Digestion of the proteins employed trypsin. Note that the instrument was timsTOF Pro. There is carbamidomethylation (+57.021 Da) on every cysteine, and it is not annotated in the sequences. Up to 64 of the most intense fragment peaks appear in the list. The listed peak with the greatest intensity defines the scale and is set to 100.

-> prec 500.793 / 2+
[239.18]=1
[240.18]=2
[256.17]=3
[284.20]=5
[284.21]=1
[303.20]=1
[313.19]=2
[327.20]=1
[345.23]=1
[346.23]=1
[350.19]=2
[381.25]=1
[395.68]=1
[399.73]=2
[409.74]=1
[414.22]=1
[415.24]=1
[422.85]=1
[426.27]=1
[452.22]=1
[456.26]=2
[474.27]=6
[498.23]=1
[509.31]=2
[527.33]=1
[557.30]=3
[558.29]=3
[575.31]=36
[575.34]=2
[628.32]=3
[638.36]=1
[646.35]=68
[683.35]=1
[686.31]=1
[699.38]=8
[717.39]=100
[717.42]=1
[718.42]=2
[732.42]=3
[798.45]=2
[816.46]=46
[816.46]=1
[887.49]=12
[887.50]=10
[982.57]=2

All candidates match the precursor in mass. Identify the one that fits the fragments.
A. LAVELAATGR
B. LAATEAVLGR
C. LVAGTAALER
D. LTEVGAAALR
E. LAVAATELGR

Answer: E
Ion types: b and y; matched: 4 for A, 5 for B, 3 for C, 1 for D and 9 for E.

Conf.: 99%
Fragment assignments: y7 at 717.39, y6 at 646.35, y8 at 816.46, y5 at 575.31, y9 at 887.50, y7-H2O at 699.38, y4 at 474.27, b3 at 284.20, y5-NH3 at 558.29, y5-H2O at 557.30, y8-H2O^2 at 399.73, int AVAA at 313.19, y8-H2O at 798.45, y4-H2O at 456.26, b6-H2O at 509.31, b5 at 426.27, y3 at 345.23